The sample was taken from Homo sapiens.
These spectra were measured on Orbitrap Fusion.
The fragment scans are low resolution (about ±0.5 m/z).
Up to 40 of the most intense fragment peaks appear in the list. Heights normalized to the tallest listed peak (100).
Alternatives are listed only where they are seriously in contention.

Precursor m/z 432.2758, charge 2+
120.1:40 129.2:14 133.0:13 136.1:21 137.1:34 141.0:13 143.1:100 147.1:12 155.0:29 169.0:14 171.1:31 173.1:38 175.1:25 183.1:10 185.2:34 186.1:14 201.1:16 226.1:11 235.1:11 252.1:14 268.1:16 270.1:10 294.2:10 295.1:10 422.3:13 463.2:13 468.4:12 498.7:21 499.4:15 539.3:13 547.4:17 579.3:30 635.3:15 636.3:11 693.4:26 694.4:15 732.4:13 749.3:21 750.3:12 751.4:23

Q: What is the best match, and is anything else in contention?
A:
1. AVGPASILK[Label:13C(6)15N(2)]: 0.99

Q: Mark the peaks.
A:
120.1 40 ?
129.2 14 ?
133.0 13 ?
136.1 21 ?
137.1 34 y1-H2O
141.0 13 ?
143.1 100 a2
147.1 12 ?
155.0 29 y1
169.0 14 ?
171.1 31 b2
173.1 38 ?
175.1 25 ?
183.1 10 ?
185.2 34 ?
186.1 14 ?
201.1 16 ?
226.1 11 ?
235.1 11 ?
252.1 14 ?
268.1 16 y2
270.1 10 y5²⁺
294.2 10 ?
295.1 10 ?
422.3 13 ?
463.2 13 ?
468.4 12 y4
498.7 21 ?
499.4 15 ?
539.3 13 y5
547.4 17 ?
579.3 30 ?
635.3 15 ?
636.3 11 ?
693.4 26 y7
694.4 15 y7+i
732.4 13 ?
749.3 21 ?
750.3 12 ?
751.4 23 ?

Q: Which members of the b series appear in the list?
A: b2.

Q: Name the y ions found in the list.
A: y1, y2, y4, y5 and y7.